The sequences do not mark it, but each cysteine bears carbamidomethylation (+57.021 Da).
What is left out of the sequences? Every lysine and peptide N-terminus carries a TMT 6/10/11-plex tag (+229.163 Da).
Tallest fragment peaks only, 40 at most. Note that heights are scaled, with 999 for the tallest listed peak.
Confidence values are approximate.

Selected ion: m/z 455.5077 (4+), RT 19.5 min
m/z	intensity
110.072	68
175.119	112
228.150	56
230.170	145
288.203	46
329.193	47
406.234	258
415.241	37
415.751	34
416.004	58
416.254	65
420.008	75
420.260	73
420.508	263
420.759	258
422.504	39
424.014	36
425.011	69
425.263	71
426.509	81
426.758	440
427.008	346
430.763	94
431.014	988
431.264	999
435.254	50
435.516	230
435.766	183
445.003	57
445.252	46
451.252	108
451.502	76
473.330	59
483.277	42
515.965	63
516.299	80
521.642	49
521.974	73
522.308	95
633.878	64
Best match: S[+79.9663]RPETGRPRPK
Posterior probability: 60%
Ion assignments: 228.150 -> b2-H3PO4²⁺ | 230.170 -> intact tag | 431.014 -> parent-H3PO4⁴⁺ | 431.264 -> parent-H3PO4⁴⁺ isotope | 451.252 -> parent-NH3⁴⁺ | 451.502 -> parent-NH3⁴⁺ isotope | 473.330 -> y2 | 633.878 -> y9²⁺

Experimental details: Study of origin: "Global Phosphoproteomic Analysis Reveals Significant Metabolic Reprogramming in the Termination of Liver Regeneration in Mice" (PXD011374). Sample: Mus musculus. Sample details: material: liver; extract: phosphopeptides (IMAC enrichment). Enzyme used for proteolysis: trypsin. Acquisition: HCD on Q Exactive Plus.